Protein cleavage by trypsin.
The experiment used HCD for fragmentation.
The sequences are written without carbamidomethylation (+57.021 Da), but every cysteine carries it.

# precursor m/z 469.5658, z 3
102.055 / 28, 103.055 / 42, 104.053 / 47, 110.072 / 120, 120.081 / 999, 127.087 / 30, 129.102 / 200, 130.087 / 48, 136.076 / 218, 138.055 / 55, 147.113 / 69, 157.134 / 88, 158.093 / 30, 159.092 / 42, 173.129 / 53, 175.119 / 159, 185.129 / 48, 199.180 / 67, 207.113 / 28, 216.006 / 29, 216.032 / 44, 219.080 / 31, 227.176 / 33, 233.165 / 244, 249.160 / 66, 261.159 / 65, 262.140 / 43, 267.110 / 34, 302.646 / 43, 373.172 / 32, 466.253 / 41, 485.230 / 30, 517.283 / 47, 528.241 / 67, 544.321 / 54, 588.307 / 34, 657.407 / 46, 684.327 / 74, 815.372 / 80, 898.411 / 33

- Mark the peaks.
  147.113 [y1 +K], 262.140 [y2 +D], 528.241 [y4 +HE], 684.327 [y6 +GV], 815.372 [y7 +M], 261.159 [b2 +FL], 129.102 [y1-H2O], 130.087 [y1-NH3], 373.172 [y3-H2O], 898.411 [y8-CH4SO], 233.165 [a2], 157.134 [internal-LA-CO], 185.129 [internal-LA], 199.180 [internal-LL-CO], 219.080 [internal-AM(ox)], 227.176 [internal-LL], 267.110 [internal-HE], 102.055 [imm(E)], 104.053 [imm(M)], 110.072 [imm(H)], 120.081 [imm(F)]

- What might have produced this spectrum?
  - FLLAM(ox)MGVHEDK, 95%

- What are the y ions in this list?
  y1, y2, y4, y6 and y7.

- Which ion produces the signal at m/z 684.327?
  The ion y6 gives the peak at m/z 684.327; it corresponds to the last 6 residues (GVHEDK), charge 1+.

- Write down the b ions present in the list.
  b2.